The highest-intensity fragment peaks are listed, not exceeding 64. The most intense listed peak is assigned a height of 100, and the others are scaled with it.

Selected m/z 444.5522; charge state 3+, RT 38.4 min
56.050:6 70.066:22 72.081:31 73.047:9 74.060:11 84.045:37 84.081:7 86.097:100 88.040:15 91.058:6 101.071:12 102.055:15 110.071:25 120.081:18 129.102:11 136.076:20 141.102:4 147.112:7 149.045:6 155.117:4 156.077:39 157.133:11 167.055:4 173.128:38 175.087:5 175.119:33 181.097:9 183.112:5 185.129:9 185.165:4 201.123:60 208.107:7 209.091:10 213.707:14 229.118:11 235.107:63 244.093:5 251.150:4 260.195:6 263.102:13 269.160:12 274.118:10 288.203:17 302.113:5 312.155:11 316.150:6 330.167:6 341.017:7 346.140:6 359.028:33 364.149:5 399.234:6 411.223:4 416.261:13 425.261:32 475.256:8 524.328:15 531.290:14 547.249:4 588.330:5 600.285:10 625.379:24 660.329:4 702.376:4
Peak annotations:
175.119	y1
288.203	y2
416.261	y3
531.290	y4
660.329	y5
229.118	b2
330.167	b3
399.234	y3-NH3
312.155	b3-H2O
411.223	b4-H2O
88.040	a1
201.123	a2
316.150	internal-TVD
72.081	imm. V
74.060	imm. T
84.045	imm. E-H2O
86.097	imm. L/I
101.071	imm. Q
102.055	imm. E
Candidate sequences: {"DLTVDQEDQIR": "firm"}
Modifications: none
Formula: C54H90N16O23
Error: -1.3 ppm
Explained intensity: 42%
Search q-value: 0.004
Neutral mass: 1330.635 Da
Order not shown by the fragments: D1-L2, V4-Q6

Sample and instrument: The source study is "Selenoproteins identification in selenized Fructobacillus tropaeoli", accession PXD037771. Species sampled: Fructobacillus tropaeoli. Sample conditions: strain: CRL 2034; material: cell-free extract; medium: MRSf; time: 24 h growth; extract: size-exclusion chromatography selenium peak fraction, trypsin digest. Digest: trypsin. Which instrument and fragmentation? Q Exactive HF and HCD.